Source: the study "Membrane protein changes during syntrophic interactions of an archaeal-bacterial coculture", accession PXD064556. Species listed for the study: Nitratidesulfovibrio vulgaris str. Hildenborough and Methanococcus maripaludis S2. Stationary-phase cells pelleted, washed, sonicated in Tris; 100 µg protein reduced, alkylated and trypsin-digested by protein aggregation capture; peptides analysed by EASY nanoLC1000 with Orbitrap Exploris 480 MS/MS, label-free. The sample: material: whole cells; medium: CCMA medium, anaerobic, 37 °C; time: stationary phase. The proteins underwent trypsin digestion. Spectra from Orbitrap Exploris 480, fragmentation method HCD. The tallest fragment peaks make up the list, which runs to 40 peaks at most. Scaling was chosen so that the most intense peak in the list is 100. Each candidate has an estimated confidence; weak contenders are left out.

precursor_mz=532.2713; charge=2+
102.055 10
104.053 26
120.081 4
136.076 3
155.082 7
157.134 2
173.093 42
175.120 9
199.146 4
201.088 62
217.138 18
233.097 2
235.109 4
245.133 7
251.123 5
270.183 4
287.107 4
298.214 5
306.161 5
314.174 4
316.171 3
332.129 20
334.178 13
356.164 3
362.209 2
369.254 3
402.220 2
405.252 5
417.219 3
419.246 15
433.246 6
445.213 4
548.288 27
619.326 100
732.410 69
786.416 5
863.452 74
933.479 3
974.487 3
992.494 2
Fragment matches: y1+ 175.12, y2+ 306.16, y3+ 419.25, y4+ 548.29, y5+ 619.33, y6+ 732.41, y7+ 863.45, y8+ 992.49, b2+ 201.09, b3+ 332.13, b4+ 445.21, y3-NH3+ 402.22, y8-H2O+ 974.49, a2+ 173.09, a4+ 417.22, internal ML-CO 217.14, internal ML 245.13, internal LAE 314.17, internal MLA 316.17, imm(E) 102.06, imm(M) 104.05
Candidate sequences:
1. AEMLAELMR (near certain)
PTMs: none | Chemical formula: C44H78N12O14S2 | Calculated mass: 1062.5202 Da | Mass error: +7.4 ppm | Intensity explained: 86% | Bond coverage: 8 of 8 | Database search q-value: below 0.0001 | Source protein: UDP-N-acetylmuramate--L-alanine ligase (murC, P61678) | Protein positions: 95-103 | Organism: Nitratidesulfovibrio vulgaris | Neutral mass: 1062.528 Da